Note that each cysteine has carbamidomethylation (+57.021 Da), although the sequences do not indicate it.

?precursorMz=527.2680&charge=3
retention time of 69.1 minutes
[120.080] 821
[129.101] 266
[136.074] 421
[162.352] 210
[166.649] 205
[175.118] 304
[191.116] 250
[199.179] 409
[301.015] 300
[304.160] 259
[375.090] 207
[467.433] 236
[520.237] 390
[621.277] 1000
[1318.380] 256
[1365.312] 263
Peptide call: LLGGFAADTLTSEER - 0.90
Modifications: none; Precursor mass error: -4.3 ppm; Matched intensity: 55%; Cleavages seen: 4 of 14; Protein match: Uncharacterized protein (NITMOv2_1058, A0A0K2G9F8); Taxon: Nitrospira moscoviensis; Measured neutral mass: 1578.782 Da
Annotated peaks: 120.080 (immonium F), 175.118 (y(1)), 199.179 (a(2)), 304.160 (y(2)), 520.237 (y(4)), 621.277 (y(5))

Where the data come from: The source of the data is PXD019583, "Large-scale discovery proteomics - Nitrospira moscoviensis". Taxon: Nitrospira moscoviensis. Enzyme used for proteolysis: trypsin. Which instrument? Q Exactive.